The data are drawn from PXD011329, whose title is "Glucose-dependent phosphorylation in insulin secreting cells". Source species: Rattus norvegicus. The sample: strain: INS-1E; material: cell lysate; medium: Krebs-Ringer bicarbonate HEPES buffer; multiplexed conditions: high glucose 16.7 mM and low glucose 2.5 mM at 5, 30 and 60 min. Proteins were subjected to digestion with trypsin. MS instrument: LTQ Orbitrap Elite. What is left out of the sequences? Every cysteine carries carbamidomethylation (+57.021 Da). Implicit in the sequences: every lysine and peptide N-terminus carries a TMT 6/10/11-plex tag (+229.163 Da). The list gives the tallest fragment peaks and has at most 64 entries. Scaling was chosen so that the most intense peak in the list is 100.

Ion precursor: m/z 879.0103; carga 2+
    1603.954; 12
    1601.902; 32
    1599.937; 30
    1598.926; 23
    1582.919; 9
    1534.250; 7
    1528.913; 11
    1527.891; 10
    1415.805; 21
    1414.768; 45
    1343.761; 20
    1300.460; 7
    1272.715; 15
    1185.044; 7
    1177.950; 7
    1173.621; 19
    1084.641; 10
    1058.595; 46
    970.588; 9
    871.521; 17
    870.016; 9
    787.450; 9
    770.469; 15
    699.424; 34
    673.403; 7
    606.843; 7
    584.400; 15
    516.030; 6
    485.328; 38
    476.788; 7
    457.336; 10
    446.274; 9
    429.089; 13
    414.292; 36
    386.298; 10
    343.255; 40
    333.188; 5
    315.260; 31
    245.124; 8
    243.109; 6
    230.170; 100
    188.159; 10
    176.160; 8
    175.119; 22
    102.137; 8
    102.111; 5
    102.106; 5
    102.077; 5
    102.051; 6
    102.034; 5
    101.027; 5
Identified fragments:
y1 +R: 175.12
y3 +AS: 333.19
y4 +L: 446.27
y6 +QV: 673.40
y7 +N: 787.45
y10 +ATV: 1058.60
y11 +D: 1173.62
y12 +V: 1272.72
y14 +AA: 1414.77
b1 +L: 343.26
b2 +A: 414.29
b3 +A: 485.33
b4 +V: 584.40
b5 +D: 699.42
b6 +A: 770.47
b7 +T: 871.52
b8 +V: 970.59
b9 +N: 1084.64
b14: 1582.92
y2-NH3: 245.12
a1: 315.26
a2: 386.30
a3: 457.34
parent-H2O(2+): 870.02
NQ internal: 243.11
cleaved tag: 230.17
Call: LAAVDATVNQVLASR, 99%
Modifications: only the fixed ones; Elemental formula: C73[13C]4H134N21[15N]O24; Share of listed intensity explained: 68%; Backbone bonds with an ion: 12 of 14; Protein: Protein disulfide-isomerase A6 (Pdia6, Q63081); Organism: Rattus norvegicus